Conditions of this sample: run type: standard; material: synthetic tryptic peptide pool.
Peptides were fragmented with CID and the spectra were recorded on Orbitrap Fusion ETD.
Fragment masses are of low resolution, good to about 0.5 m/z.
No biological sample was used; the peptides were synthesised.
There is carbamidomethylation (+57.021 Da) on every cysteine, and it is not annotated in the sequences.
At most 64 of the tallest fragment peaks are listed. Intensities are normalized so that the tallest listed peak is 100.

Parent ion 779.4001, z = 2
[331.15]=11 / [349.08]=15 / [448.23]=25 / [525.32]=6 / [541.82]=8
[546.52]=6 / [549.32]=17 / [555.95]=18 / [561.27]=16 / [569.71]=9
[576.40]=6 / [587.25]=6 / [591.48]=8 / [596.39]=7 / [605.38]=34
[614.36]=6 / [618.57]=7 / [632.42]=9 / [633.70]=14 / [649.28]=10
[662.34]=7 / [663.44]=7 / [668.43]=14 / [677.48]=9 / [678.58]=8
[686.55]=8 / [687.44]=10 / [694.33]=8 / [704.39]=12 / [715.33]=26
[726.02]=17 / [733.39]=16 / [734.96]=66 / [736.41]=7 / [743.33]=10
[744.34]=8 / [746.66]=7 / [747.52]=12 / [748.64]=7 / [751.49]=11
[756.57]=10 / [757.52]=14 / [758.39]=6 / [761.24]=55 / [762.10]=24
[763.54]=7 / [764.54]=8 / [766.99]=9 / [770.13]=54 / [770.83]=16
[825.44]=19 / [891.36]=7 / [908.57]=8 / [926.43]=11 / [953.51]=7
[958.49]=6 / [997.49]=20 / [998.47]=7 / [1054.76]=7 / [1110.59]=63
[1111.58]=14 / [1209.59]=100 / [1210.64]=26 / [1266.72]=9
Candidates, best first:
#1 APLHSVGYTALVGSDA, 99%
Calculated monoisotopic mass: 1556.7835 Da | Precursor error: +1.4 ppm | Explained intensity: 59% | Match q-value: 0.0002 | Precursor neutral mass: 1556.786 Da | Residues whose order the peaks leave open: A1-V6, D15-A16
Ion assignments:
m/z 349.08: y4
m/z 448.23: y5
m/z 561.27: y6
m/z 632.42: y7
m/z 733.39: y8
m/z 953.51: y10
m/z 605.38: b6
m/z 662.34: b7
m/z 825.44: b8
m/z 926.43: b9
m/z 997.49: b10
m/z 1110.59: b11
m/z 555.95: b11²⁺
m/z 1209.59: b12
m/z 1266.72: b13
m/z 677.48: b14²⁺
m/z 331.15: y4-H2O
m/z 614.36: y7-H2O
m/z 715.33: y8-H2O
m/z 587.25: b6-H2O
m/z 908.57: b9-H2O
m/z 734.96: b15²⁺ or y15-H2O²⁺
m/z 770.13: precursor-H2O²⁺
m/z 998.47: b10 M+1
m/z 1111.58: b11 M+1
m/z 1210.64: b12 M+1